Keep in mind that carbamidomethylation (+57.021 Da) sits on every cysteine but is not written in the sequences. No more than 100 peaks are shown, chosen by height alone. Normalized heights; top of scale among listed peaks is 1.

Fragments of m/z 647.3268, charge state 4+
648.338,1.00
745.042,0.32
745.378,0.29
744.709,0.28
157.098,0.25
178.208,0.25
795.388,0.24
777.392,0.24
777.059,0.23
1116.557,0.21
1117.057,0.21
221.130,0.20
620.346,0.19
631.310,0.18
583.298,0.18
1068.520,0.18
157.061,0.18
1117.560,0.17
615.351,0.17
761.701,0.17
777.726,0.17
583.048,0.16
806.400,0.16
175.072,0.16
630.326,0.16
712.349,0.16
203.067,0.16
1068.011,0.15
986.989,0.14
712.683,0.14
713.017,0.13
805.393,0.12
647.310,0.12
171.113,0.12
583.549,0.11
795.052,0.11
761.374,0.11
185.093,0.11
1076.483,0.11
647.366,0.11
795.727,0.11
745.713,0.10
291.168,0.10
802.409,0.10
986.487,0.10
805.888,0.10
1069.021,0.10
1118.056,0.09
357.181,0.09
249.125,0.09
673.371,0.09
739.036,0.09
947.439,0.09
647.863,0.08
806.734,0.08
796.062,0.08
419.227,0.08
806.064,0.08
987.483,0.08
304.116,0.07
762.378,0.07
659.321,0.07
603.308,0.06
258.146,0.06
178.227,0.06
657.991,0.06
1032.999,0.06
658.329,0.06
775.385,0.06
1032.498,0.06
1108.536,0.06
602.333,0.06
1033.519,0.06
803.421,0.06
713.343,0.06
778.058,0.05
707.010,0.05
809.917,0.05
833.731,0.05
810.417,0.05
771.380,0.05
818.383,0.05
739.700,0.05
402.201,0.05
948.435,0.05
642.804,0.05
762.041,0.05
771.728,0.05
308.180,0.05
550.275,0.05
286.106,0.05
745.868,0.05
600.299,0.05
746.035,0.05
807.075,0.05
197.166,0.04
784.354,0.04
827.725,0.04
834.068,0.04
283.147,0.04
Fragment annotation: 602.333 is y6 | 673.371 is y7 +A | 802.409 is y8 +E | 745.868 is y13(2+) | 809.917 is y14(2+) +K | 1032.498 is y18(2+) | 1068.011 is y19(2+) +A | 712.349 is y19(3+) | 1116.557 is y20(2+) +P | 744.709 is y20(3+) | 777.059 is y21(3+) +P | 583.048 is y21(4+) | 806.064 is y22(3+) +S | 171.113 is b2 +AV | 258.146 is b3 +S | 771.380 is b22(3+) | 583.298 is y21(4+) iso1 | 583.549 is y21(4+) iso2 | 712.683 is y19(3+) iso1 | 713.017 is y19(3+) iso2 | 745.042 is y20(3+) iso1 | 745.378 is y20(3+) iso2 | 745.713 is y20(3+) iso3 | 777.392 is y21(3+) iso1 | 777.726 is y21(3+) iso2 | 778.058 is y21(3+) iso3 | 806.400 is y22(3+) iso1 | 806.734 is y22(3+) iso2 | 807.075 is y22(3+) iso3 | 810.417 is y14(2+) iso1 | 1032.999 is y18(2+) iso1 | 1068.520 is y19(2+) iso1 | 1069.021 is y19(2+) iso2 | 1117.057 is y20(2+) iso1 | 1117.560 is y20(2+) iso2 | 1118.056 is y20(2+) iso3
Possible peptides: {"AVSPPASNMLKMEWNKEAAANAQK": "99%"}
Modified residues: none | Formula: C111H180N32O35S2 | Monoisotopic mass: 2585.2730 Da | Share of listed intensity explained: 41% | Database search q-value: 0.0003
Probable second peptide in the scan: SDTFYSFKYEIKEGDCPVQSGK, 4+, precursor 647.05. Ions: 203.067 is b2 | 291.168 is y3 | 304.116 is b3 | 419.227 is y4 | 615.351 is y6 | 775.385 is y7

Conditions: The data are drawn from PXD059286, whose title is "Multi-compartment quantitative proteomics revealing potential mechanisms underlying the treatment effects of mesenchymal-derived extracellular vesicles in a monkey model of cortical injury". Taxonomy: Macaca mulatta. The digesting enzyme was trypsin. Recorded with HCD fragmentation (instrument: Orbitrap Fusion Lumos).